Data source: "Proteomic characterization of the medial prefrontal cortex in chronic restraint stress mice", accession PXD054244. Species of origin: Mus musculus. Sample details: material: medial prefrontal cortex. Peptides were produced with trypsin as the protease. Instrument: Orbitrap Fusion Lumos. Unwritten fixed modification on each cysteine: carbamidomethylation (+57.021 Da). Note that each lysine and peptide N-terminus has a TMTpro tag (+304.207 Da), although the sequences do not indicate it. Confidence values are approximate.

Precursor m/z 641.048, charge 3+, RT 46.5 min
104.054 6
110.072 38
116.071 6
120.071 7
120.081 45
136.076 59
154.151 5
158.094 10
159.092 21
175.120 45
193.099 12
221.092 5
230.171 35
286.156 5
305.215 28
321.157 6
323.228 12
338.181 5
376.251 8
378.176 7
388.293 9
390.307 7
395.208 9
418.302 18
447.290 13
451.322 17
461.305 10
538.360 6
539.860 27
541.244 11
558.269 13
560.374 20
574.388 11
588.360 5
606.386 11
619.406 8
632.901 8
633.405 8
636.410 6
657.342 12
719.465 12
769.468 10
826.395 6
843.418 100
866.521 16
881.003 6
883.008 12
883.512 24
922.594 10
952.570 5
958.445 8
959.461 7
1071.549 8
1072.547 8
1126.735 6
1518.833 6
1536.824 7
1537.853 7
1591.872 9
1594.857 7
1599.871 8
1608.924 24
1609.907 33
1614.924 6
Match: LKLDWVYGYR
Assignment confidence: 99%
Backbone bonds with an ion: 8 of 9; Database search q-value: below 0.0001; From protein: Echinoderm microtubule-associated protein-like 2 (Eml2, Q7TNG5); Residues: 55-64; Organism: Mus musculus; Precursor neutral mass: 1920.122 Da
Fragment annotation:
m/z 136.076: imm(Y)
m/z 158.094: y1-NH3+
m/z 159.092: imm(W)
m/z 175.120: y1+
m/z 305.215: tag ion
m/z 321.157: y2-NH3+
m/z 338.181: y2+
m/z 378.176: y3-NH3+
m/z 390.307: a1+
m/z 395.208: y3+
m/z 418.302: b1+
m/z 539.860: b4++
m/z 541.244: y4-NH3+
m/z 558.269: y4+
m/z 632.901: b5++
m/z 633.405: b5++ isotope
m/z 657.342: y5+
m/z 826.395: y6-NH3+
m/z 843.418: y6+
m/z 958.445: y7+